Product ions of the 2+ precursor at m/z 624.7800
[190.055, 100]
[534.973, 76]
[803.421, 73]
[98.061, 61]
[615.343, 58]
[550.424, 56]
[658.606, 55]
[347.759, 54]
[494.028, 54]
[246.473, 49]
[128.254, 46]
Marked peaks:
190.055 → b(1)
615.343 → y(5)
Sequences that fit:
1) [Acetyl]-M[Oxidation]NQSDPQDKK 0.60
2) something unlisted 0.40

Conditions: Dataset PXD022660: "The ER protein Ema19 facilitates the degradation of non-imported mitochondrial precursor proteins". Organisms in this study: Chlamydomonas reinhardtii and Saccharomyces cerevisiae. The sample: material: cell lysate; medium: full medium with 2% glucose; extract: GFP-Trap co-immunoprecipitation, on-bead tryptic digest. Digested with trypsin. Measurements were performed with Q Exactive HF as the instrument. Multiply charged fragments may be listed at their singly charged m/z, since the data were charge-deconvoluted.